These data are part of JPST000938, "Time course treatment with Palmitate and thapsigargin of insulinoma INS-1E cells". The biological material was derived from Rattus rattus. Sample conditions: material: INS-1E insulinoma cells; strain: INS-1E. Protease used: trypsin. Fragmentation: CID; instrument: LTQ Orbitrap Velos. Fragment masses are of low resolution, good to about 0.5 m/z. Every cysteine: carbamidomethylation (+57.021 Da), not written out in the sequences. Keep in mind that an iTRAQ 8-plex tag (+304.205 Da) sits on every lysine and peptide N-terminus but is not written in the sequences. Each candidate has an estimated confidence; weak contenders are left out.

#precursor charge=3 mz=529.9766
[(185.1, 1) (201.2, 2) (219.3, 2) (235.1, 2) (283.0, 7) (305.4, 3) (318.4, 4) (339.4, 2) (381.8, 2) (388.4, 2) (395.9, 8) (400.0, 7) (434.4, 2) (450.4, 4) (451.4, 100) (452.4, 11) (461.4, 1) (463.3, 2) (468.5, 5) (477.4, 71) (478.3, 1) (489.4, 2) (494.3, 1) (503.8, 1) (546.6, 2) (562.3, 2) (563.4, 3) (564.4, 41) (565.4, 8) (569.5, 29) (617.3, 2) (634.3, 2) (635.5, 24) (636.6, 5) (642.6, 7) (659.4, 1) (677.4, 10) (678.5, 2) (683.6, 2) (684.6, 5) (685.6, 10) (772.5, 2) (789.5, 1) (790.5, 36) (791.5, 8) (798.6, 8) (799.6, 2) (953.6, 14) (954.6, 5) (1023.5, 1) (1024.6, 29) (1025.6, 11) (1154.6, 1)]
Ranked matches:
* EQDLYALK (99%)
Molecular formula: C58[13C]14H118N16[15N]2O21 | Share of listed intensity explained: 87% | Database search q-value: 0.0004 | From protein: LysM and putative peptidoglycan-binding domain-containing protein 4 (Lysmd4, M0R4W5) | Observed mass: 1586.908 Da
Peak assignments:
[(185.1, 1)[?] (201.2, 2)[?] (219.3, 2)[?] (235.1, 2)[?] (283.0, 7)[y2^2] (305.4, 3)[?] (318.4, 4)[y3^2] (339.4, 2)[?] (381.8, 2)[?] (388.4, 2)[?] (395.9, 8)[b4^2] (400.0, 7)[y4^2] (434.4, 2)[b1] (450.4, 4)[?] (451.4, 100)[y1] (452.4, 11)[y1 iso1] (461.4, 1)[?] (463.3, 2)[?] (468.5, 5)[b5-H2O^2] (477.4, 71)[b5^2] (478.3, 1)[?] (489.4, 2)[?] (494.3, 1)[?] (503.8, 1)[?] (546.6, 2)[?] (562.3, 2)[?] (563.4, 3)[?] (564.4, 41)[y2] (565.4, 8)[y2 iso1] (569.5, 29)[b7^2] (617.3, 2)[?] (634.3, 2)[?] (635.5, 24)[y3] (636.6, 5)[y3 iso1] (642.6, 7)[?] (659.4, 1)[?] (677.4, 10)[b3] (678.5, 2)[b3 iso1] (683.6, 2)[?] (684.6, 5)[?] (685.6, 10)[?] (772.5, 2)[b4-H2O] (789.5, 1)[?] (790.5, 36)[b4] (791.5, 8)[b4 iso1] (798.6, 8)[y4] (799.6, 2)[y4 iso1] (953.6, 14)[b5] (954.6, 5)[b5 iso1] (1023.5, 1)[?] (1024.6, 29)[b6] (1025.6, 11)[b6 iso1] (1154.6, 1)[?]]